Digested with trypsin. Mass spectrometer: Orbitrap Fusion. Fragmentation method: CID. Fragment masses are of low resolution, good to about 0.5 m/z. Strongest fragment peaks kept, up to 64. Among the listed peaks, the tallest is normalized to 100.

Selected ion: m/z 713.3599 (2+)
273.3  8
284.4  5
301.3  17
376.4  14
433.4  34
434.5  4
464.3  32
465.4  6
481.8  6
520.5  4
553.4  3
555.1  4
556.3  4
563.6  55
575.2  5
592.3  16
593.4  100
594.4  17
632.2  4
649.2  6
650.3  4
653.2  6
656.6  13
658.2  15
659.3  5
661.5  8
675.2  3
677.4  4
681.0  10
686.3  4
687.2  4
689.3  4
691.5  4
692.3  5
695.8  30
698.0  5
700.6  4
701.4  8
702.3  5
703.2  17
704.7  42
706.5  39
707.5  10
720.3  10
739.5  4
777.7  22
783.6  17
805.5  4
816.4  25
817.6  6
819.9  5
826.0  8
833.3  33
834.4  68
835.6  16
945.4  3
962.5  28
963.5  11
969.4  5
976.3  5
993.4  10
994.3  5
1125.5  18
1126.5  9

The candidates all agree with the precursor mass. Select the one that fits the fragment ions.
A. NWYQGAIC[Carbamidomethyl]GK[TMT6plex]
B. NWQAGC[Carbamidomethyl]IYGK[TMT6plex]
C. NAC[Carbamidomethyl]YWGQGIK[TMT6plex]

The answer is A, NWYQGAIC[Carbamidomethyl]GK[TMT6plex].

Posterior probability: 99%
Fragment annotation: 273.3 is a2; 301.3 is b2; 376.4 is y1; 433.4 is y2; 434.5 is y2 isotope; 464.3 is b3; 465.4 is b3 isotope; 481.8 is y7²⁺; 563.6 is y8²⁺; 575.2 is b4-NH3; 592.3 is b4; 593.4 is y3; 594.4 is y3 isotope; 632.2 is b5-NH3; 649.2 is b5; 656.6 is y9²⁺; 692.3 is a6; 703.2 is b6-NH3; 704.7 is precursor-H2O²⁺; 706.5 is y4; 707.5 is y4 isotope; 720.3 is b6; 777.7 is y5; 805.5 is a7; 816.4 is b7-NH3; 833.3 is b7; 834.4 is y6; 835.6 is y6 isotope; 962.5 is y7; 963.5 is y7 isotope; 976.3 is b8-NH3; 993.4 is b8; 994.3 is b8 isotope; 1125.5 is y8; 1126.5 is y8 isotope